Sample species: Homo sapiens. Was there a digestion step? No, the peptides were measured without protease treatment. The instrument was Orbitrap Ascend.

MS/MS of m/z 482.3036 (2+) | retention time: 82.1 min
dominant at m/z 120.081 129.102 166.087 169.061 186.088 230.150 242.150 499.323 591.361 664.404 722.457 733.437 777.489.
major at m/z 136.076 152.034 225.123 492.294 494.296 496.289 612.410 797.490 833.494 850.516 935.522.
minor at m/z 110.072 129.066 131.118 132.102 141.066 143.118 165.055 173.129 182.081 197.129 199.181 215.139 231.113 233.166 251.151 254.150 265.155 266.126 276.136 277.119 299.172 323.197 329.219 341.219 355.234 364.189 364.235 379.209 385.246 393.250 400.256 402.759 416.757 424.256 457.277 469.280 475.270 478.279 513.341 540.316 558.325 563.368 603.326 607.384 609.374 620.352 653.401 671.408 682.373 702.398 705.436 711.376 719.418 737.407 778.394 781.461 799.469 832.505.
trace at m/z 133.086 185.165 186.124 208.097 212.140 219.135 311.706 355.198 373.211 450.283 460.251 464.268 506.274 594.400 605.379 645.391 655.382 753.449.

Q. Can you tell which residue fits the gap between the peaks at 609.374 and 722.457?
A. The observed gap, 113.083, agrees with the residue mass of leucine or isoleucine (L/I), 113.084.

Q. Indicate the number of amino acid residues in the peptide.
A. A total of 8 residues.

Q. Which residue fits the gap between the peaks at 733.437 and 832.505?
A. Measured gap 99.068 versus residue mass 99.068: a match to valine (V).

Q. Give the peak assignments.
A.
- 132.10: y1 +L
- 496.29: y4 +HQV
- 609.37: y5 +L
- 722.46: y6 +I
- 850.52: y7 +Q
- 242.15: b2 +IQ
- 355.23: b3 +I
- 605.38: b5 +LH
- 733.44: b6 +Q
- 832.51: b7 +V
- 416.76: b7 2+
- 341.22: y3-H2O
- 478.28: y4-H2O
- 705.44: y6-NH3
- 833.49: y7-NH3
- 225.12: b2-NH3
- 364.24: internal ILH
- 379.21: internal LHQ
- 492.29: internal QILH
- 110.07: immonium H

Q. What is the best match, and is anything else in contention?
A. {"IQILHQVL": "99%"}
Looks chimeric with: GQLGITKVF [z=2] - y1 166.09, b2 186.09, y2 265.16, b3 299.17, y3 393.25, b5 469.28, y4 494.30, y5 607.38, y6 664.40, y7 777.49, b8 797.49